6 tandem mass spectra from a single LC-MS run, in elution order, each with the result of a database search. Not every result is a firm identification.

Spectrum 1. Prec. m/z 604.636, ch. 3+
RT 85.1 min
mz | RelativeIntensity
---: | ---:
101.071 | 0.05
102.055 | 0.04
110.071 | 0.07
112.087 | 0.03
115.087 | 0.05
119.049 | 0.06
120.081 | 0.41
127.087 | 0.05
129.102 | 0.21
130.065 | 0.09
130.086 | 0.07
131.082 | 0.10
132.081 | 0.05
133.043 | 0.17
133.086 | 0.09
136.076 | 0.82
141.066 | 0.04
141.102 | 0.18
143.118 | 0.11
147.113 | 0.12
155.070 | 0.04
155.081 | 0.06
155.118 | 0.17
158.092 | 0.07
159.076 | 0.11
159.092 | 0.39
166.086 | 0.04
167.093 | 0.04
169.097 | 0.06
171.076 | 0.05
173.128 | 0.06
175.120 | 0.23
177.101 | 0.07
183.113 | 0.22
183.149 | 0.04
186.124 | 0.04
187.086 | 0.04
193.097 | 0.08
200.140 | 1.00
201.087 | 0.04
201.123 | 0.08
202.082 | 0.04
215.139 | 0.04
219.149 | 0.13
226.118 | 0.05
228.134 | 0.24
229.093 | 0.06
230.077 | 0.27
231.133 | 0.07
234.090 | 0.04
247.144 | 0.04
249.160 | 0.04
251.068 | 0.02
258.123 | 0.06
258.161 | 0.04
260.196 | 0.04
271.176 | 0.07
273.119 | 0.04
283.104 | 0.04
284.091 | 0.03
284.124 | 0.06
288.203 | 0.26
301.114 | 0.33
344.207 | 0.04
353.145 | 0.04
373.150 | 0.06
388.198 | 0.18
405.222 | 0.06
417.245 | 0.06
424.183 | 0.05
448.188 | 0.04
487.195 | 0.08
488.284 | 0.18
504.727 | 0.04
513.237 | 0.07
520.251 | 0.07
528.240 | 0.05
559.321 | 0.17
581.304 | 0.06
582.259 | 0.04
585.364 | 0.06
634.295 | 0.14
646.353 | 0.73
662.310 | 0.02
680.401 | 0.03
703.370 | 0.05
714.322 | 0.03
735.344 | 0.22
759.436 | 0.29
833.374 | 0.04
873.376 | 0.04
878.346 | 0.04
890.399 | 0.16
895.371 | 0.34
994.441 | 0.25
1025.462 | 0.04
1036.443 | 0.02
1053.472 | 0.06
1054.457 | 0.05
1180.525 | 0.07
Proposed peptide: [Carbamidomethyl]-VFDKDGNGYISAAELR, probability 0.35; else VFD[Carbamidomethyl]KDGNGYISAAELR, probability 0.15; else VFDKD[Carbamidomethyl]GNGYISAAELR, probability 0.15; else VFDK[Carbamidomethyl]DGNGYISAAELR, probability 0.10
Same sequence; the site is what is uncertain.
Assignments, assuming the first: 136.076 is imm Y | 646.353 is y6 | 120.081 is imm F | 759.436 is y7 | 288.203 is y2 | 175.120 is y1 | 129.102 is a1 | 488.284 is y4 | 559.321 is y5 | 890.399 is b8 | 158.092 is y1-17 | 271.176 is y2-17 | 1053.472 is b9 | 417.245 is y3 | 229.093 is internal-GNG | 102.055 is imm E | 833.374 is b7 | 873.376 is b8-17 | 112.087 is imm R-17 | 662.310 is b5 | 1036.443 is b9-17

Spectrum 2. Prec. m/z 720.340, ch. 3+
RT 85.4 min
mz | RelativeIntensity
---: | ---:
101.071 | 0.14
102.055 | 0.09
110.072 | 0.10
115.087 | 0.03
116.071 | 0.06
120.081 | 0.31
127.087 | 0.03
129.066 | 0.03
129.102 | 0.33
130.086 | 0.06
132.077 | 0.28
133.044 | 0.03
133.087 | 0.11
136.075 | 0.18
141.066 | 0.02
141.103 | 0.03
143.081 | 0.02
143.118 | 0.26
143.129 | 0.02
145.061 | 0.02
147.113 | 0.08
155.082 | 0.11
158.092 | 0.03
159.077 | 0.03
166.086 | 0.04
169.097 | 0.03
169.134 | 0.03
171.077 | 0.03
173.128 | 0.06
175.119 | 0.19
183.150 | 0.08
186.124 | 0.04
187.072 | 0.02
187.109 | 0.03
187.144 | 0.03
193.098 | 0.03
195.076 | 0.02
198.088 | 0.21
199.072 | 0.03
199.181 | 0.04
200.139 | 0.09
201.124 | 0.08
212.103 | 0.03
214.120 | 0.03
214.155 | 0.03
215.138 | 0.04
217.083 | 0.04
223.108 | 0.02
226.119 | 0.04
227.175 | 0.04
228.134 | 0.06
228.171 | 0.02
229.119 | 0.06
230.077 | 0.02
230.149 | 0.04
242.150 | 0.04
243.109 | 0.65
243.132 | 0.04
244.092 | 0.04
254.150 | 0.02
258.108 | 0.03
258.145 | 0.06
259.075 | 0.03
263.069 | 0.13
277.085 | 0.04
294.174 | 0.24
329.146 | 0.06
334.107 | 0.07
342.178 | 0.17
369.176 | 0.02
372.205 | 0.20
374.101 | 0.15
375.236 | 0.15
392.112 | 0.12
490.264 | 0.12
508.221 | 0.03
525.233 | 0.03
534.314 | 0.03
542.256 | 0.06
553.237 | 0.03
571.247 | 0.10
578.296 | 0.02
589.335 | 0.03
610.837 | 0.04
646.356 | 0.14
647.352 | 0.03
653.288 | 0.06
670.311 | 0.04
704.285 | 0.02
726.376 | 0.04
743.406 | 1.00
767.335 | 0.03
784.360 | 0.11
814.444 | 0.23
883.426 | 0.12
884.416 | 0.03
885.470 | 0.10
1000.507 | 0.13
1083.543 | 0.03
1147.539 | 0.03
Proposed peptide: [Carbamidomethyl]-GQVGGDVNVEM[Oxidation]DAAPGVDLSR, probability 0.75
Assignments: 743.406 is y7 | 243.109 is b2 | 814.444 is y8 | 372.205 is y7^2 | 175.119 is y1 | 342.178 is b3 | 375.236 is y3 | 374.101 is internal-EM[Oxidation]D-18 | 101.071 is imm Q | 646.356 is y6 | 1000.507 is y10 | 263.069 is internal-M[Oxidation]D | 490.264 is y4 | 883.426 is b9 | 392.112 is internal-EM[Oxidation]D | 784.360 is b8 | 155.082 is internal-PG | 571.247 is b6 | 200.139 is internal-QV-28 | 102.055 is imm E | 201.124 is internal-LS | 334.107 is internal-M[Oxidation]DA | 329.146 is internal-DVN | 173.128 is internal-LS-28 | 229.119 is internal-VE | 228.134 is internal-QV | 653.288 is b7-17 | 186.124 is internal-VN-28 | 670.311 is b7 | 226.119 is internal-APG | 726.376 is y7-17 | 277.085 is internal-EM[Oxidation] | 767.335 is b8-17 | 1083.543 is y11-64 | 259.075 is internal-EM[Oxidation]-18 | 115.087 is internal-AA-28 | 169.097 is internal-AP | 127.087 is internal-PG-28 | 553.237 is b6-18 | 214.120 is internal-VN | 158.092 is y1-17 | 141.103 is internal-AP-28 | 159.077 is internal-DA-28 | 258.108 is internal-DAA | 589.335 is y5 | 1147.539 is y11 | 143.081 is internal-AA | 230.077 is internal-GGD | 187.072 is internal-DA | 369.176 is internal-PGVD | 254.150 is internal-PGV

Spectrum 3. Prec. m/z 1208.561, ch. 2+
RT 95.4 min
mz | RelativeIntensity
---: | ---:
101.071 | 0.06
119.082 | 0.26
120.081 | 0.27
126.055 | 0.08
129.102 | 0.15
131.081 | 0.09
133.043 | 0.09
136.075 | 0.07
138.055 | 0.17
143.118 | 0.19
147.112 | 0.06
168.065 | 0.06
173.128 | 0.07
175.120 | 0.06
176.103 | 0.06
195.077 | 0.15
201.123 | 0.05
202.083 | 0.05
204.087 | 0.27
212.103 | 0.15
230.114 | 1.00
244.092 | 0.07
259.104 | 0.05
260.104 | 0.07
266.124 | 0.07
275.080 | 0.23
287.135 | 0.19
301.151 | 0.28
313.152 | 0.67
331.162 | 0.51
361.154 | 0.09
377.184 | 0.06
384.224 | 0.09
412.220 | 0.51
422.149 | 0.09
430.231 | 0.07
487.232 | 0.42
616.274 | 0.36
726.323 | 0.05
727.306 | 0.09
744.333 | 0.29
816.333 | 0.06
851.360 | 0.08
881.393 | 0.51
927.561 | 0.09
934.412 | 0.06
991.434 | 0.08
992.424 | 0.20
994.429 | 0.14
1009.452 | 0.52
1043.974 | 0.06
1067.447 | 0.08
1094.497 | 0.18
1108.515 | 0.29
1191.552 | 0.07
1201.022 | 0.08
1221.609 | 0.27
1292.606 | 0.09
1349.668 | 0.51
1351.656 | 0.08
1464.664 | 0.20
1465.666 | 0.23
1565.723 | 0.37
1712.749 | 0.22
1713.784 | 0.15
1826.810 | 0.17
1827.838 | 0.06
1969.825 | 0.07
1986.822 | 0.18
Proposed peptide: TQTVC[Carbamidomethyl]NFTDGALVQHQEWD[Dehydrated]GK, probability 0.85
Calculated monoisotopic mass: 2415.0914 Da; Backbone bonds with an ion: 14 of 20; Order not fixed by the main ion series: T1-Q2, C5-F7, T8-D9, G10-A11, D19-G20
Assignments: 230.114 is b2 | 313.152 is b3-18 | 1009.452 is y8 | 331.162 is b3 | 1349.668 is y12 | 412.220 is b4-18 | 881.393 is y7 | 487.232 is y4 | 1565.723 is y14 | 616.274 is y5 | 744.333 is y6 | 1108.515 is y9 | 301.151 is y3 | 120.081 is imm F | 1221.609 is y10 | 275.080 is internal-C[Carbamidomethyl]N | 992.424 is y8-17 | 212.103 is b2-18 | 129.102 is y1-18 | 133.043 is imm C(cam) | 361.154 is internal-TVC[Carbamidomethyl] | 422.149 is internal-C[Carbamidomethyl]NF | 727.306 is y6-17 | 851.360 is b7 | 1067.447 is b9 | 991.434 is y8-18 | 1969.825 is y17-17 | 430.231 is b4 | 244.092 is internal-DGA | 173.128 is internal-TV-28 | 260.104 is internal-VC[Carbamidomethyl] | 266.124 is internal-QH | 101.071 is imm Q | 934.412 is b8-18 | 147.112 is y1 | 726.323 is y6-18 | 201.123 is internal-TV

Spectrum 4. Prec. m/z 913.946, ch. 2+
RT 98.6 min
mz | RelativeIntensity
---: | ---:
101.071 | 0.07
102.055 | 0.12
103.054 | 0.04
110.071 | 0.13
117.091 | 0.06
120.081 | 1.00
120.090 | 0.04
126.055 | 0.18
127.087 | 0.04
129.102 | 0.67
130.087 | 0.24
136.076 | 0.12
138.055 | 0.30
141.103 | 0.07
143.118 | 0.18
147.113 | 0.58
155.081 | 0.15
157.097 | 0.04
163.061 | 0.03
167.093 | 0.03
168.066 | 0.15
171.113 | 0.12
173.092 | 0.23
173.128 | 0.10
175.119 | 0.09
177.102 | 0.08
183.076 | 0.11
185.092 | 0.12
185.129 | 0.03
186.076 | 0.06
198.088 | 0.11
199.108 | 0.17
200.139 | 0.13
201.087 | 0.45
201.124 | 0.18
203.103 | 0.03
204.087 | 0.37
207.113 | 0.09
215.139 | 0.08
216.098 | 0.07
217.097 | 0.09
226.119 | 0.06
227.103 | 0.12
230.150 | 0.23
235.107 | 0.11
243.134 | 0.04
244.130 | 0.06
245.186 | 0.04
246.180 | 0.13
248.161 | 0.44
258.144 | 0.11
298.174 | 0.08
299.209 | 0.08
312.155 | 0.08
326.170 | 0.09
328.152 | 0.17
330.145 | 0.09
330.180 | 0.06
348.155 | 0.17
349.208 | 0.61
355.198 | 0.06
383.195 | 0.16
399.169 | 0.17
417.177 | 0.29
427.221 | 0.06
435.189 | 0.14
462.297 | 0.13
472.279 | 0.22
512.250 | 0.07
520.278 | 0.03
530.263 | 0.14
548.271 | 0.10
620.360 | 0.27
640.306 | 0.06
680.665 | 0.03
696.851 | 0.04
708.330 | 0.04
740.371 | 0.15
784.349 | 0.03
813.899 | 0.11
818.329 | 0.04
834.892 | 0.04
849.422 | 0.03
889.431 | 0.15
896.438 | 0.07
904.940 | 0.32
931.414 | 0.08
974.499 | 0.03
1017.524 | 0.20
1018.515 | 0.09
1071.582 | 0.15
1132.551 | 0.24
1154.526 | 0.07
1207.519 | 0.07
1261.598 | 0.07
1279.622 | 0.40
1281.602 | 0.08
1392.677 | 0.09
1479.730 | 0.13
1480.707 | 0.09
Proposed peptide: EAFSLFDKDGD[Dehydrated]GTITTK, probability 0.50; else EAFSLFDKD[Dehydrated]GDGTITTK, probability 0.40
Same sequence; the site is what is uncertain.
Assignments, assuming the first: 120.081 is imm F | 129.102 is y1-18 | 349.208 is y3 | 147.113 is y1 | 201.087 is b2 | 248.161 is y2 | 1279.622 is y12 | 904.940 is prec-18^2 | 417.177 is b4-18 | 620.360 is y6 | 130.087 is y1-17 | 1132.551 is y11 | 230.150 is y2-18 | 173.092 is a2 | 1017.524 is y10 | 201.124 is internal-SL | 348.155 is b3 | 740.371 is y14^2 | 889.431 is y9 | 530.263 is b5-18 | 435.189 is b4 | 1479.730 is y14 | 462.297 is y4 | 185.092 is internal-TT-18 | 102.055 is a1 | 183.076 is b2-18 | 813.899 is y15^2 | 235.107 is internal-FS | 173.128 is internal-SL-28 | 548.271 is b5 | 330.145 is b3-18 | 217.097 is internal-FS-18 | 207.113 is internal-FS-28 | 215.139 is internal-TI | 1207.519 is b11 | 1261.598 is y12-18 | 640.306 is y12^2 | 244.130 is internal-DK | 696.851 is y13^2 | 203.103 is internal-TT | 520.278 is a5 | 849.422 is y16^2

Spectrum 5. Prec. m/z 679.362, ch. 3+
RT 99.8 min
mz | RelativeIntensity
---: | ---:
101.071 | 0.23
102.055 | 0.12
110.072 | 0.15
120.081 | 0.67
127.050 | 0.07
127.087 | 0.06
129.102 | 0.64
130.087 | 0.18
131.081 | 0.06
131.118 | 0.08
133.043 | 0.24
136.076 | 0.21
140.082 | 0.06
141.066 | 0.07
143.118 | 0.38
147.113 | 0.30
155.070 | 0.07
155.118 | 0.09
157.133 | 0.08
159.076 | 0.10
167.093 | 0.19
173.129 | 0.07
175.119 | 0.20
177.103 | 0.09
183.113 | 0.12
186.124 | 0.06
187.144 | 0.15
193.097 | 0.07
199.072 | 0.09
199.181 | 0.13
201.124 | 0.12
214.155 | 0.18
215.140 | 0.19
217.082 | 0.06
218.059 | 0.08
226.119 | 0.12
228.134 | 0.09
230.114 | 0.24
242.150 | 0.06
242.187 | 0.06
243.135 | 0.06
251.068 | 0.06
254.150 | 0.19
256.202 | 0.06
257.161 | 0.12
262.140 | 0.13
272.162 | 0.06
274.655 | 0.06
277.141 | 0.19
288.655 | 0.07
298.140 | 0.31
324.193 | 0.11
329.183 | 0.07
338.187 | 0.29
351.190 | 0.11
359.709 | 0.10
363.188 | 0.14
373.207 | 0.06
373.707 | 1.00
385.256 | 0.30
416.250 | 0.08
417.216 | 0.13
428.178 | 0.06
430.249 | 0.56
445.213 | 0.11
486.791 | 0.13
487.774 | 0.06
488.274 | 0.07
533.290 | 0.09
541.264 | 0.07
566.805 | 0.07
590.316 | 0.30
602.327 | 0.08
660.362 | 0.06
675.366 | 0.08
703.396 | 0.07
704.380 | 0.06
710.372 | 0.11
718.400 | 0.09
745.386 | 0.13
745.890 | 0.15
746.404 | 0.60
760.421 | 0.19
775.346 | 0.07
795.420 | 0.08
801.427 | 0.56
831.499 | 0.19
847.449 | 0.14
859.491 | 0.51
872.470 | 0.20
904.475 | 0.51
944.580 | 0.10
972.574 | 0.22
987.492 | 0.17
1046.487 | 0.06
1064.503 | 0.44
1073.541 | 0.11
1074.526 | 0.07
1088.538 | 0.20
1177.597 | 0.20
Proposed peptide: H[Carbamidomethyl]RPQVAIIC[Carbamidomethyl]GSGLGGLTDK, probability 0.50; else [Carbamidomethyl]-HRPQVAIIC[Carbamidomethyl]GSGLGGLTDK, probability 0.20
Same sequence; the site is what is uncertain.
Assignments, assuming the first: 373.707 is b6^2 | 129.102 is y1-18 | 746.404 is b6 | 430.249 is b7^2 | 859.491 is b7 | 904.475 is y10 | 1064.503 is y11 | 147.113 is y1 | 590.316 is y6 | 338.187 is b5^2 | 133.043 is imm C(cam) | 101.071 is imm Q | 972.574 is b8 | 1177.597 is y12 | 760.421 is y8 | 254.150 is internal-GLT-18 | 831.499 is a7 | 215.140 is internal-LT | 167.093 is a1 | 130.087 is y1-17 | 110.072 is imm H | 187.144 is internal-LT-28 | 847.449 is y9 | 363.188 is y3 | 262.140 is y2 | 486.791 is b8^2 | 226.119 is internal-PQ | 351.190 is b2 | 944.580 is a8 | 199.072 is internal-TD-18 | 228.134 is internal-QV | 533.290 is y5 | 218.059 is internal-C[Carbamidomethyl]G | 675.366 is b5 | 703.396 is y7 | 566.805 is b9^2 | 329.183 is b5-18^2 | 288.655 is b4^2 | 272.162 is internal-GLT | 217.082 is internal-TD | 1046.487 is y11-18

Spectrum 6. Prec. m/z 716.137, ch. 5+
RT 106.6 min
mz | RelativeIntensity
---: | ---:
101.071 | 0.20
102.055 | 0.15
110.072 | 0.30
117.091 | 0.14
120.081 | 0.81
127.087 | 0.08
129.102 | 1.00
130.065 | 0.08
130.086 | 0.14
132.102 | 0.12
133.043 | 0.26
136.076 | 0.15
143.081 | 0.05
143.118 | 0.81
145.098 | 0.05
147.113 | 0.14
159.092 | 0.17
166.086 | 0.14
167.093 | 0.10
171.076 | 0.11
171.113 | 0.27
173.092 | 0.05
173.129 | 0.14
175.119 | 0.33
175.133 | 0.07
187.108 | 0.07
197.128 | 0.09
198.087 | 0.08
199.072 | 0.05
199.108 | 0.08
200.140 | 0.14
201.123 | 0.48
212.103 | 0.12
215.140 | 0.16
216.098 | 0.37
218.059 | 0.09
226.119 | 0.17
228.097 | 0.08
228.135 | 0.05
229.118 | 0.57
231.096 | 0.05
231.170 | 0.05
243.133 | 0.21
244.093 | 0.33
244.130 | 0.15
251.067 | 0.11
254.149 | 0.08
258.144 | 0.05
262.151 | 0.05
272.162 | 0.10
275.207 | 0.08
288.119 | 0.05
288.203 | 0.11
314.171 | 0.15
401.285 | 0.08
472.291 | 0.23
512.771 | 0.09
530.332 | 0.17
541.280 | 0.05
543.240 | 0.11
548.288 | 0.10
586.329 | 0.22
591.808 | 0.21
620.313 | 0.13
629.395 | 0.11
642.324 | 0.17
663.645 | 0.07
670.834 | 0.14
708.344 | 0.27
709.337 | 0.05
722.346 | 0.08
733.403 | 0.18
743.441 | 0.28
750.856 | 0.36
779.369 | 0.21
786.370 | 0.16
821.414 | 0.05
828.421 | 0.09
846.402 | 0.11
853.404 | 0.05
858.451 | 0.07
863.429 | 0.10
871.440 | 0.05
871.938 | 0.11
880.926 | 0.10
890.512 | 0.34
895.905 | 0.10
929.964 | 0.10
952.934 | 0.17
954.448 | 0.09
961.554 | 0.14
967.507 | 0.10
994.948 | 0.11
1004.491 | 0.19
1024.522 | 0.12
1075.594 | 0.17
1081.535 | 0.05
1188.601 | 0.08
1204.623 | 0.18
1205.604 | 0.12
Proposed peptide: GLTEGLH[Carbamidomethyl]GFHVHEFGDNTAGC[Carbamidomethyl]TSAGPHFNPLSR, probability 0.30; else GLTEGLHGFH[Carbamidomethyl]VHEFGDNTAGC[Carbamidomethyl]TSAGPHFNPLSR, probability 0.30; else GLTE[Carbamidomethyl]GLHGFHVHEFGDNTAGC[Carbamidomethyl]TSAGPHFNPLSR, probability 0.05; else GLTEGLHGFHVH[Carbamidomethyl]EFGDNTAGC[Carbamidomethyl]TSAGPHFNPLSR, probability 0.05
Same sequence; the site is what is uncertain.
Assignments, assuming the first: 143.118 is a2 | 120.081 is imm F | 216.098 is internal-SAG | 750.856 is y14^2 | 175.119 is y1 | 110.072 is imm H | 171.113 is b2 | 133.043 is imm C(cam) | 472.291 is y4 | 586.329 is y5 | 591.808 is y11^2 | 733.403 is y6 | 952.934 is b17^2 | 226.119 is internal-AGP | 642.324 is y12^2 | 786.370 is y15^2 | 102.055 is imm E | 1024.522 is y9 | 1205.604 is b11 | 994.948 is b18-17^2 | 548.288 is y10^2 | 895.905 is b16^2 | 272.162 is b3 | 967.507 is y8 | 512.771 is y9^2 | 722.346 is y13^2 | 254.149 is b3-18 | 198.087 is internal-SAG-18 | 262.151 is y2 | 228.135 is y4-17^2 | 288.119 is internal-TEG

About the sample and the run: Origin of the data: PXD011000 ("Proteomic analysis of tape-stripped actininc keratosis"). The biological source of the sample is Homo sapiens. The study evaluates tape stripping of the stratum corneum as a non-invasive way to profile the skin proteome in actinic keratosis. Tape strips from lesional and normal skin of five patients were analysed by label-free LC-MS/MS, each in two technical replicate injections. The sample: material: skin stratum corneum (tape strip); clinical group: actinic keratosis lesion. The digesting enzyme was trypsin. MS2 spectra: HCD, acquired on Q Exactive.